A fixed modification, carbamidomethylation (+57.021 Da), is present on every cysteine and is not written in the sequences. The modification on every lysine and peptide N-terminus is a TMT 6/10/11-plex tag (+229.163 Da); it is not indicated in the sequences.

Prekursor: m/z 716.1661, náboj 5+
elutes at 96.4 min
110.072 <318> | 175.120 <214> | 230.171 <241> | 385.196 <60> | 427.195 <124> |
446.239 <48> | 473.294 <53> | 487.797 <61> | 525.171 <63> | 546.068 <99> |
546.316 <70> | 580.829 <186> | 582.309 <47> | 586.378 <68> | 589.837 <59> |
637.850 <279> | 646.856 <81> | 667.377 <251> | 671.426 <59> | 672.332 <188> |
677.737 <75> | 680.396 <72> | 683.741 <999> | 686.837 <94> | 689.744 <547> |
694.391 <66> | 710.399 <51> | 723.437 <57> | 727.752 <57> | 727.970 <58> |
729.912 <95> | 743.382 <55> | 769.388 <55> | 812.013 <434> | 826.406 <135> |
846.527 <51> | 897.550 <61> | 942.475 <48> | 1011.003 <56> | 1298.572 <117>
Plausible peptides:
  NKFGS[+79.9663]ADNIAHLKDPMEDGPPEEAAR: 90%
Molecular formula: C143[13C]12H246N38[15N]3O51PS
Calculated mass: 3575.7688 Da
Precursor error: +7.1 ppm
Bond coverage: 10 of 25
Protein's organism: Mus musculus
Observed mass: 3575.794 Da
Assignments:
| m/z | ion |
|---|---|
| 175.120 | y1 |
| 446.239 | y4 |
| 672.332 | y6 |
| 769.388 | y7 |
| 385.196 | y7^2 |
| 826.406 | y8 |
| 1298.572 | y12 |
| 942.475 | y15^2 |
| 1011.003 | y16^2 |
| 686.837 | b8^2 |
| 743.382 | b9^2 |
| 487.797 | b5-H3PO4^2 |
| 580.829 | b7-H3PO4^2 |
| 637.850 | b8-H3PO4^2 |
| 694.391 | b9-H3PO4^2 |
| 729.912 | b10-H3PO4^2 |
| 586.378 | int LKD |
| 723.437 | int HLKD |
| 110.072 | imm. H |
| 230.171 | whole tag |

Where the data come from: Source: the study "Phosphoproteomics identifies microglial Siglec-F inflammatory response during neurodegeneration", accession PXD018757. The sample material stems from Mus musculus. Sample conditions: method: TMT labelled, phosphopeptide enrichment, LC-MS/MS. Cleavage enzyme: trypsin. Peptide fragmentation: HCD.